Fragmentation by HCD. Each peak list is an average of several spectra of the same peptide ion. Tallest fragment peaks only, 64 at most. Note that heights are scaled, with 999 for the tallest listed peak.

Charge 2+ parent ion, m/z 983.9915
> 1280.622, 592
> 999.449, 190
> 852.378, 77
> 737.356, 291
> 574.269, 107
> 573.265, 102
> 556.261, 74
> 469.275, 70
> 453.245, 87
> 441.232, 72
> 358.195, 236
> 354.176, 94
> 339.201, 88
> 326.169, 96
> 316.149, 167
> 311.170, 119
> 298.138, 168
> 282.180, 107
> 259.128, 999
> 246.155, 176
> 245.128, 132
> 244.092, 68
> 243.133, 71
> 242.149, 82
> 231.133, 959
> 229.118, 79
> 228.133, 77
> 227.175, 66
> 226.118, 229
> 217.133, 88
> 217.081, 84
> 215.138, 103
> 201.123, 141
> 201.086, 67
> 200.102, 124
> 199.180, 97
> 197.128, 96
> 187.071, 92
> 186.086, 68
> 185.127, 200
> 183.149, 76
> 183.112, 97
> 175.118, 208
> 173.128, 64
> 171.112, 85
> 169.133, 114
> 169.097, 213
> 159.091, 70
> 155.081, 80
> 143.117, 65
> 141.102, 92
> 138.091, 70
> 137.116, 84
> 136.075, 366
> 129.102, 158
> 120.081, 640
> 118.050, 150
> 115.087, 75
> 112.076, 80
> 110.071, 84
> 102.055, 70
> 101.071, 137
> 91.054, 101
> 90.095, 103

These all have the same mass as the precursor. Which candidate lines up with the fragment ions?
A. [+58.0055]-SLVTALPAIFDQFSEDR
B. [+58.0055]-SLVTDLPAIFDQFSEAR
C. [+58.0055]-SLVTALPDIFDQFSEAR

B: [+58.0055]-SLVTDLPAIFDQFSEAR. b and y ions matched to peaks: 3 for A, 9 for B and 7 for C.

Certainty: 0.99
Matched peaks: [(101.071, "imm(Q)"), (102.055, "imm(E)"), (118.050, "a1"), (120.081, "imm(F)"), (141.102, "int(PA-CO)"), (169.097, "int(PA)"), (173.128, "int(VT-CO)"), (175.118, "y1"), (183.112, "int(VT-H2O)"), (185.127, "int(AI)"), (201.086, "int(EA)"), (201.123, "int(VT)"), (217.081, "int(TD)"), (229.118, "int(DL)"), (231.133, "a2"), (244.092, "int(DQ)"), (246.155, "y2"), (259.128, "b2"), (282.180, "int(LPA)"), (298.138, "int(VTD-H2O)"), (316.149, "int(VTD)"), (326.169, "int(DLP)"), (358.195, "b3"), (441.232, "b4-H2O"), (556.261, "b5-H2O"), (574.269, "b5"), (737.356, "y6"), (852.378, "y7"), (999.449, "y8"), (1280.622, "y11")]